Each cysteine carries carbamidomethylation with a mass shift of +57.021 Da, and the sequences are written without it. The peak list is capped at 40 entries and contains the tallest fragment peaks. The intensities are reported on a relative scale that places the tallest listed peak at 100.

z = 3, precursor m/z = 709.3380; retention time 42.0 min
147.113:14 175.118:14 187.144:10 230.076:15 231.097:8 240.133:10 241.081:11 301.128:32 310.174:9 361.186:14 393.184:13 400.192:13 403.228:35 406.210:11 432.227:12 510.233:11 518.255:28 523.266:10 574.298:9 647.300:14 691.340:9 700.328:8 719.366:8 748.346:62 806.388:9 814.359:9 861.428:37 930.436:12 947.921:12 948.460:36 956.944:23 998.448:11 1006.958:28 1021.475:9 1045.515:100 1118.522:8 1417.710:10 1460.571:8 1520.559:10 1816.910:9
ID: ITENNHEDKPSLTEDVER (99%)
Mods: none | Calculated monoisotopic mass: 2124.9924 Da | Cleavages seen: 9 of 17 | Protein match: Otopetrin-2 (MEDL_66828, A0A8S3VJZ8) | Taxon: Mytilus edulis | Residues the ladder does not order: T2-K9, V16-E17
Explained peaks:
| m/z | ion |
|---|---|
| 1045.515 | y9 |
| 748.346 | y6 |
| 861.428 | y7 |
| 948.460 | y8 |
| 403.228 | y3 |
| 1006.958 | y17++ |
| 518.255 | y4 |
| 647.300 | y5 |
| 175.118 | y1 |
| 947.921 | y16-NH3++ |
| 998.448 | y17-NH3++ |
| 510.233 | internal-HEDK |
| 187.144 | a2 |
| 231.097 | internal-TE |

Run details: organism=Mytilus edulis. Sample conditions: material: digestive gland mitochondria; extract: phosphoprotein enrichment; treatment: hypoxia-reoxygenation (10 min anoxia, 15 min reoxygenation). The sample was digested using trypsin. The data come from Q Exactive.